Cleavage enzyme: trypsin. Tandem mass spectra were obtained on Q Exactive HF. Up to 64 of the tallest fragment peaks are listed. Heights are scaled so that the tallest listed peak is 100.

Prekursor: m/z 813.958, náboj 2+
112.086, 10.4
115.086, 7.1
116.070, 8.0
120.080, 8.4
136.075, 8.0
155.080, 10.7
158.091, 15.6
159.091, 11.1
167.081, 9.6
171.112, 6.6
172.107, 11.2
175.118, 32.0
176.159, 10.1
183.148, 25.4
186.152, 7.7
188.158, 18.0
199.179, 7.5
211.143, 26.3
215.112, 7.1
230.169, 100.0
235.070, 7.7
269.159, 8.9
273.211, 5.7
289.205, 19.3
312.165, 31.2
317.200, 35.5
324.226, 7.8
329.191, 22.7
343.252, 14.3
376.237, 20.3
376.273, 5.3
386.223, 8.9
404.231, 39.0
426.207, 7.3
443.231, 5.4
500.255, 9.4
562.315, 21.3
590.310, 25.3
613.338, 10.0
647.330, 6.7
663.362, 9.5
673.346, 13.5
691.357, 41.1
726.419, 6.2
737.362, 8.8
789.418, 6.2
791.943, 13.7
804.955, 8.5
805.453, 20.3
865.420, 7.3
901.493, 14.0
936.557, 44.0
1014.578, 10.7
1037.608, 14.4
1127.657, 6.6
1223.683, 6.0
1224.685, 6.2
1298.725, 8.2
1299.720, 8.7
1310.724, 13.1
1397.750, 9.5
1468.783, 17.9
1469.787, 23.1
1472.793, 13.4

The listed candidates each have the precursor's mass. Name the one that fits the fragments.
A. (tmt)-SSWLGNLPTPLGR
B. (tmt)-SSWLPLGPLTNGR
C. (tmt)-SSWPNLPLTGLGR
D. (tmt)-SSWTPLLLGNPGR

Candidate D. Count of matched b and y ions: 7 for A, 8 for B, 7 for C and 18 for D.

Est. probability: 0.99
Identified fragments: 112.086 imm. R-NH3, 155.080 internal-PG, 158.091 y(1)-NH3, 159.091 imm. W, 171.112 internal-LG, 175.118 y(1), 183.148 internal-PL-CO, 211.143 internal-PL, 215.112 y(2)-NH3, 230.169 cleaved tag, 289.205 a(1), 312.165 y(3)-NH3, 317.200 b(1), 324.226 internal-PLL, 329.191 y(3), 376.237 a(2), 386.223 b(2)-H2O, 404.231 b(2), 426.207 y(4)-NH3, 443.231 y(4), 500.255 y(5), 562.315 a(3), 590.310 b(3), 613.338 y(6), 663.362 a(4), 673.346 b(4)-H2O, 691.357 b(4), 726.419 y(7), 804.955 prec-H2O²⁺, 901.493 b(6), 936.557 y(9), 1014.578 b(7), 1037.608 y(10), 1127.657 b(8), 1223.683 y(11), 1224.685 y(11)+i, 1298.725 b(10), 1299.720 b(10)+i, 1310.724 y(12)